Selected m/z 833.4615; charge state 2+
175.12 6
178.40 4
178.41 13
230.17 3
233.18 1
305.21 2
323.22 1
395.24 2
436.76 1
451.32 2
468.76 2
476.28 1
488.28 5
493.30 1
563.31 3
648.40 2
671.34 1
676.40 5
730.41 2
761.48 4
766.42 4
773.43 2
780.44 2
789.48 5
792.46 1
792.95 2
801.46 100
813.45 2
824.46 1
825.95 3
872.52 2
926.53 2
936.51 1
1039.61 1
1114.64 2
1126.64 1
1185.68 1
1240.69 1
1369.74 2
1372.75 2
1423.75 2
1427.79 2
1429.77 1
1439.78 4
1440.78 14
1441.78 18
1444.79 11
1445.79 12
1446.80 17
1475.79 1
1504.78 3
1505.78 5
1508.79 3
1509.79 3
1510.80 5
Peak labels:
y1 +R	175.12
y4 +ALE	488.28
y6 +LE	730.41
b2 +[TMTpro]-GN	476.28
b3 +S	563.31
b4 +I	676.40
b5 +I	789.48
b6 +M[Oxidation]	936.51
y7-CH4SO	813.45
y8-CH4SO	926.53
y9-CH4SO	1039.61
y10-CH4SO	1126.64
y11-CH4SO	1240.69
b6-CH4SO	872.52
b8-CH4SO	1114.64
b9-CH4SO	1185.68
a4	648.40
a5	761.48
p-CH4SO^2+	801.46
p-H2O^2+	824.46
tag ion	305.21
Peptide: [TMTpro]-GNSIIM[Oxidation]LEALER [very likely]
Mods: a TMTpro tag on the N-terminus and oxidation on M6
Explained intensity: 50%
Backbone bonds with an ion: 7 of 11
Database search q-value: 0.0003
Neutral mass: 1664.908 Da
Order taken from the database: G1-N2, L7-E8, A9-E11

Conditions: Taxonomy: Homo sapiens. Experimental condition: strain: HCT116; material: cell lysate; extract: soluble fraction after 48-58 °C heat gradient; multiplexed treatments: water control, O-acetyl-ADP-ribose, ADP-ribose, nicotinamide, NAD, AMP (1 mM each). enzyme=trypsin. The measurements used Orbitrap Fusion Lumos as the mass spectrometer and HCD for fragmentation.